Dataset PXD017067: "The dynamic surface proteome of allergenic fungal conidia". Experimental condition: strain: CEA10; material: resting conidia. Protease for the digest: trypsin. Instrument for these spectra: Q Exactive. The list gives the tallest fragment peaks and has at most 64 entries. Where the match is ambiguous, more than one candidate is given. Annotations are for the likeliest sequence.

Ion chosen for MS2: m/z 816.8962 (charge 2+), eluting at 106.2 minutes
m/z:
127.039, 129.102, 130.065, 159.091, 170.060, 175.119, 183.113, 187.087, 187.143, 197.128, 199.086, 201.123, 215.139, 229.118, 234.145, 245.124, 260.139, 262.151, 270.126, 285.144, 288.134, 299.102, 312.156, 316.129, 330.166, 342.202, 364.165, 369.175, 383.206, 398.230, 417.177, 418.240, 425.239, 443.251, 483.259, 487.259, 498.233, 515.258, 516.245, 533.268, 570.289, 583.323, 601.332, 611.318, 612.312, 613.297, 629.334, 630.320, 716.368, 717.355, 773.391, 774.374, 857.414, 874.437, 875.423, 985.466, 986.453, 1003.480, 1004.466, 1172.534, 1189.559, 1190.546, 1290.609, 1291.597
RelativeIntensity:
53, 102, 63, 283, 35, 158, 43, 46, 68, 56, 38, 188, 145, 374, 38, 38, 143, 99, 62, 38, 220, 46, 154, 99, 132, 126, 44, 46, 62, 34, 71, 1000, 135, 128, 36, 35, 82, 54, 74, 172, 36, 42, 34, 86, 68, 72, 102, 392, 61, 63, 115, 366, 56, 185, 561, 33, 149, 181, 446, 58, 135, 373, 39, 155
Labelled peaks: none made
Interpretation: unknown
Precursor neutral mass: 1631.778 Da